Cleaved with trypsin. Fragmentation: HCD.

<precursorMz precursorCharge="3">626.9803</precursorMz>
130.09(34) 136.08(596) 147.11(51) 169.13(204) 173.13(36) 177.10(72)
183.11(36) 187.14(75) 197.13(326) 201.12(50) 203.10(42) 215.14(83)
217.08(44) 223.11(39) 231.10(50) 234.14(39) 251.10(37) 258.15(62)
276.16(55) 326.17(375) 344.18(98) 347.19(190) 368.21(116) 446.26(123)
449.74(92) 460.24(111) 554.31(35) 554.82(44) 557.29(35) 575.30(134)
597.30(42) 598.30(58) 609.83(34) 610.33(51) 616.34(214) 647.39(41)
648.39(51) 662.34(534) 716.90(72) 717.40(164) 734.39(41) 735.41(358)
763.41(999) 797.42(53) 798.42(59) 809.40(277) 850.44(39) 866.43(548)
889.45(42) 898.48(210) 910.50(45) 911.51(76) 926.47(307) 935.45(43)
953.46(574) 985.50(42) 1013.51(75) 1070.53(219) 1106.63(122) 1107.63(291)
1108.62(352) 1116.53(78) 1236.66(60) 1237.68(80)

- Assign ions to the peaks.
  y1: 147.11
y2: 276.16
y3: 347.19
y4: 446.26
y5: 575.30
y6: 662.34
y7: 809.40
y8: 866.43
y9: 953.46
y10: 1116.53
b2: 201.12
b6: 616.34
b7: 763.41
b8: 926.47
b9: 1013.51
b10: 1070.53
y1-17: 130.09
y2-18: 258.15
y5-18: 557.29
y9-18: 935.45
b2-18: 183.11
a2: 173.13
a7: 735.41
a8: 898.48
a9: 985.50
TT internal: 203.10
SE internal: 217.08
YS-28 internal: 223.11
YS internal: 251.10
imm(Y): 136.08

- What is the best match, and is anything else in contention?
  SLRTTGFYSGFSEVAEK
ID confidence: 99%
Competing matches: -

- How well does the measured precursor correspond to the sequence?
  Calculation gives m/z 626.9793, hence an error of +1.7 ppm.

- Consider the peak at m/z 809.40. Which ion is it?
  m/z 809.40 is assigned as y7, that is, the last 7 residues (FSEVAEK), charge 1+.